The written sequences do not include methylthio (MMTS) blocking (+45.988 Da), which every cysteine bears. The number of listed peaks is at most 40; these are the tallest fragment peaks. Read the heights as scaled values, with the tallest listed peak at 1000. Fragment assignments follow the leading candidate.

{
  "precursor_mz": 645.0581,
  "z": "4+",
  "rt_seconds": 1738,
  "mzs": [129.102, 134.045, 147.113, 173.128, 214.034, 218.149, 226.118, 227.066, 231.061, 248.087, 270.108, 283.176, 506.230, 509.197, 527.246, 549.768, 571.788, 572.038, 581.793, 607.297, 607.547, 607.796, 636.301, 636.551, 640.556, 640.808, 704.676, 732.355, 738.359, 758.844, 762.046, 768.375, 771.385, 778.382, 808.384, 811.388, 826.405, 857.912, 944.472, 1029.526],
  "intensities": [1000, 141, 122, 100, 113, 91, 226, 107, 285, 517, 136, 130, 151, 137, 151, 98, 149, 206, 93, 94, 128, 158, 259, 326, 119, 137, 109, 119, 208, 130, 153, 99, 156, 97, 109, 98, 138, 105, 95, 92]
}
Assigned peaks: y1 134.045; b2-H2O 227.066; y2-NH3 231.061; y2 248.087; PGD internal 270.108; KPG internal 283.176; PGKED internal 527.246; y11-H2O++ 581.793; p-H2O++++ 640.556; p-NH3++++ 640.808; b15-H2O++ 758.844; y23+++ 778.382; b8 826.405; b17-H2O++ 857.912; y9 944.472
Best match: EDGNKPGKEDGNGVHVVKPGDTVND
Estimated confidence: uncertain
Precursor neutral mass: 2576.203 Da

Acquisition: Proteins were proteolysed with trypsin. Fragmentation technique: HCD.